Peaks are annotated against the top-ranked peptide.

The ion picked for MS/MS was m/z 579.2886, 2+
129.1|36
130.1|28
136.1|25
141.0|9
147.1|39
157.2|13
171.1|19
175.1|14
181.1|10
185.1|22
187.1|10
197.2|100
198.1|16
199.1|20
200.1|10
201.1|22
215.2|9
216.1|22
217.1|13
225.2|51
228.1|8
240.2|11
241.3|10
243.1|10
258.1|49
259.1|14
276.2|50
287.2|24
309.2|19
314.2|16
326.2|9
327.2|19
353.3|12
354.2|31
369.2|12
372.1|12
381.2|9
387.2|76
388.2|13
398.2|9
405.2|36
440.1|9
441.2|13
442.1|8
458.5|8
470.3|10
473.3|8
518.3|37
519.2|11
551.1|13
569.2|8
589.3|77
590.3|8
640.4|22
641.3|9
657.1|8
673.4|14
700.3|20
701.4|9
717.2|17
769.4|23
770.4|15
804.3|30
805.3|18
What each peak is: y1 = 147.1, y2 = 276.2, y3 = 405.2, y4 = 518.3, y5 = 589.3, y6 = 717.2, y7 = 804.3, b2 = 225.2, b3 = 354.2, b4 = 441.2, b5 = 569.2, b6 = 640.4, y1-H2O = 129.1, y2-H2O = 258.1, y3-H2O = 387.2, y6-NH3 = 700.3, y8-H2O²⁺ = 458.5, a2 = 197.2, a3 = 326.2, y4 iso1 = 519.2, y5 iso1 = 590.3, b6 iso1 = 641.3, y6-NH3 iso1 = 701.4, y7 iso1 = 805.3
Sequence: [Ammonia-loss]-QLESQALEEK
How sure: almost certain, 99%
Molecular formula: C49H80N12O20
Monoisotopic mass: 1156.5612 Da
Precursor mass error: +1.3 ppm
Share of listed intensity explained: 57%
Cleavages seen: 8 of 9
Protein: Methionine aminopeptidase 2 (Metap2, O08663)
Species: Mus musculus
Residues whose order the peaks leave open: Q1-L2

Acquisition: The sample is from Mus musculus. The sample: material: spinal cord lysate; extract: SDS-PAGE gel slice, in-gel trypsin digest. The peptides were measured on Orbitrap Fusion Lumos. Fragments were measured at unit resolution, so match them within 0.5 m/z.